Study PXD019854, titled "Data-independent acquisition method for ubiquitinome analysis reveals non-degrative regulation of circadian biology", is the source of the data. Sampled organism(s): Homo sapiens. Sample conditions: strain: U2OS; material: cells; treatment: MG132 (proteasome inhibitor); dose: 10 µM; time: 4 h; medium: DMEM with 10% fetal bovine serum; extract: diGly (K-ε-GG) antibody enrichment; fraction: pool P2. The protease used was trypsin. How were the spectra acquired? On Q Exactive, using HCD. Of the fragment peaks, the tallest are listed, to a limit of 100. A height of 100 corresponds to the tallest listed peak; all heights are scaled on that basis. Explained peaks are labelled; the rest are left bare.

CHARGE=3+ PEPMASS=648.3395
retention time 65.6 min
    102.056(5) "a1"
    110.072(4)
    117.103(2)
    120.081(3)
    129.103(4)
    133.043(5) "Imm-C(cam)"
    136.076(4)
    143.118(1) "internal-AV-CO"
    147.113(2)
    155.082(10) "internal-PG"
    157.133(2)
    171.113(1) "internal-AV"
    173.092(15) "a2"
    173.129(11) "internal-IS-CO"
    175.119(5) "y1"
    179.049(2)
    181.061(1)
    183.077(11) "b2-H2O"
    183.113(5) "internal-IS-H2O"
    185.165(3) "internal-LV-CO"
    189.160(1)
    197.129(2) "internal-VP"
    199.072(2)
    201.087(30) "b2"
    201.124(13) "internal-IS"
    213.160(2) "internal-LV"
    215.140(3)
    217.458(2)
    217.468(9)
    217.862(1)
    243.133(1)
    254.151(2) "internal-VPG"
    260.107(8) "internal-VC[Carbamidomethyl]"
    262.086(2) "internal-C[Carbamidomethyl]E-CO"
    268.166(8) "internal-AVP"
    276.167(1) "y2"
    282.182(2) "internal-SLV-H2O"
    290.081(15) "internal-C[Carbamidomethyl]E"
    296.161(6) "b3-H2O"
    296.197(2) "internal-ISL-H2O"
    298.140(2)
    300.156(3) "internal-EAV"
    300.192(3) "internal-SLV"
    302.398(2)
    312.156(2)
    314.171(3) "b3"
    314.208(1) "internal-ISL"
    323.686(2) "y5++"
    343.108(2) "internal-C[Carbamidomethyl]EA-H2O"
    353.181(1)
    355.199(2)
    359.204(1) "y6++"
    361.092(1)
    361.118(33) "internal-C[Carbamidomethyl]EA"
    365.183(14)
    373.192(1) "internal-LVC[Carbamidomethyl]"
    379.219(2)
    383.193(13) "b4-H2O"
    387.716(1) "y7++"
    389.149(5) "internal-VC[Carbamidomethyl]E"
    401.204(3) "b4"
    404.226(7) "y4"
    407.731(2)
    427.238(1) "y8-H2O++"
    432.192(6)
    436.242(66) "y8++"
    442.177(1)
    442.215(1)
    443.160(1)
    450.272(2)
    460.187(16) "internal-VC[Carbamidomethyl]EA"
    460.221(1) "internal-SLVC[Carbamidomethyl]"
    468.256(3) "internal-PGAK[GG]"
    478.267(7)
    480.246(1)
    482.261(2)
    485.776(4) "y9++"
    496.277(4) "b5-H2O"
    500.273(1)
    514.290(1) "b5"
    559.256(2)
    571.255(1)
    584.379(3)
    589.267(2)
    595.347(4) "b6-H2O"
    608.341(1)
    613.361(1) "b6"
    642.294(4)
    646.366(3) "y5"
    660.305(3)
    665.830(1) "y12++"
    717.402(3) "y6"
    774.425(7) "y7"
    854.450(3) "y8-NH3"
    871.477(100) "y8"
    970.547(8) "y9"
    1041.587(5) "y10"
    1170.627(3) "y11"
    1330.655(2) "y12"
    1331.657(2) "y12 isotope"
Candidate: EAISLVC[Carbamidomethyl]EAVPGAK[GG]GATR [0.99]
Elemental formula: C81H139N25O28S; Matched intensity: 81%; Bond coverage: 15 of 17; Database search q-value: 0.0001; Protein match: SHC-transforming protein 1 (SHC1, P29353); Residues: 190-207